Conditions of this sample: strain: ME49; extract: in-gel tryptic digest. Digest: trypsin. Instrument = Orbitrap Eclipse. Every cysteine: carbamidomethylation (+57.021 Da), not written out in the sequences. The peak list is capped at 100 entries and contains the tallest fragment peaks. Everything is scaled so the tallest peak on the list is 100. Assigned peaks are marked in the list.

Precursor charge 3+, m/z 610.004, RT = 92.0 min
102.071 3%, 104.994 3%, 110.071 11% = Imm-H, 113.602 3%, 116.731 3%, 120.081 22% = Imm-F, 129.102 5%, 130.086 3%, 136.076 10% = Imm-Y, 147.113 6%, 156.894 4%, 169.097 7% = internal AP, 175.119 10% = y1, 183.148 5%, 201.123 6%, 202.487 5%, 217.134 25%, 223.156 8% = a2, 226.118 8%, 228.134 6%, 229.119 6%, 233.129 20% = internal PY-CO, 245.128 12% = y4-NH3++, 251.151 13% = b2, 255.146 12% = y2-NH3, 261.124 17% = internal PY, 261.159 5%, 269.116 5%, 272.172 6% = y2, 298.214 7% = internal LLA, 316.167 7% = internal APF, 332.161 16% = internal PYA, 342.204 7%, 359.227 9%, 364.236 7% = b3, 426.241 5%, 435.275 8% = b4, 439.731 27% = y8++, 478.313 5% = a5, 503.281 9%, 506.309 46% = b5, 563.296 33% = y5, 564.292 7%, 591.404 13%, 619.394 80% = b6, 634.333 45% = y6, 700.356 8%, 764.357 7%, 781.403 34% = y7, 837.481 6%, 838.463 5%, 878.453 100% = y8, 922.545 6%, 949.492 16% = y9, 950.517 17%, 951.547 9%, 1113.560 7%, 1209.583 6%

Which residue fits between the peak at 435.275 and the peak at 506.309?
A residue mass of 71.037, that of alanine (A), matches the observed gap of 71.034.

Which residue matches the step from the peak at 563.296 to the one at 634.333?
Peak-to-peak difference 71.037; matches alanine (A), residue mass 71.037.

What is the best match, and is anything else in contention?
HLLAAIPYAPFAGSFPR, 99%

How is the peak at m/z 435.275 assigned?
The peak at m/z 435.275 is b4: the first 4 residues (HLLA), charge 1+.

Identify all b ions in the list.
b2, b3, b4, b5 and b6.

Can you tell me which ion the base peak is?
At m/z 878.453 the ion is y8, which denotes the last 8 residues (PFAGSFPR), charge 1+.

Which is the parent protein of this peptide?
Uncharacterized protein (TGME49_267650, S8EYV4), residues 755 to 771.